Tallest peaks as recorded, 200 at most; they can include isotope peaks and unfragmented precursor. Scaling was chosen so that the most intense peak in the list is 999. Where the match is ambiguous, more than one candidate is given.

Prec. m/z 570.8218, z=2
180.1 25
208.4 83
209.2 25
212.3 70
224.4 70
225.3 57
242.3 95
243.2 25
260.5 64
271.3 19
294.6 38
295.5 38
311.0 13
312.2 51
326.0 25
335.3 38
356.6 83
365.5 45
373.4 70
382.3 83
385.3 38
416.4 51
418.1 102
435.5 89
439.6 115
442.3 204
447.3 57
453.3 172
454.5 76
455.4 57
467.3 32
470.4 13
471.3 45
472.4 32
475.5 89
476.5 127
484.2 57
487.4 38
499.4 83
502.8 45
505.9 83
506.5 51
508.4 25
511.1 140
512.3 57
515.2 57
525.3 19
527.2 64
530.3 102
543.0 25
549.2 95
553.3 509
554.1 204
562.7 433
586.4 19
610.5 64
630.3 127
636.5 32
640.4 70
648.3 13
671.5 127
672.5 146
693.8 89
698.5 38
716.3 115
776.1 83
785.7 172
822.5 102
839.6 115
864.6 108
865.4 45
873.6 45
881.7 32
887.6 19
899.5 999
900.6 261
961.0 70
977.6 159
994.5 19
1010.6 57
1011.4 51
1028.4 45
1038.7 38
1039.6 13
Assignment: IQNNPSNLIK, 98%
Mods: none
Elemental formula: C49H85N15O16
Calculated monoisotopic mass: 1139.6299 Da
Share of listed intensity explained: 35%
Bonds covered: 6 of 9
Matched peaks: y8 at 899.5, y8+i at 900.6, a4 at 442.3, b4-NH3 at 453.3, y7 at 785.7, b9-NH3 at 977.6, y6 at 671.5, b8-NH3 at 864.6, b2 or y2-H2O at 242.3, b2-H2O at 224.4, y3 at 373.4, y2 at 260.5, y9-NH3 at 1010.6, b8-NH3+i at 865.4, y4 at 487.4, b6-H2O at 636.5

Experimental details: Species in the dataset: Bathymodiolus thermophilus and Bathymodiolus azoricus. Recorded for this sample: material: gill tissue. The proteins were cleaved with trypsin. Fragment masses are of low resolution, good to about 0.5 m/z.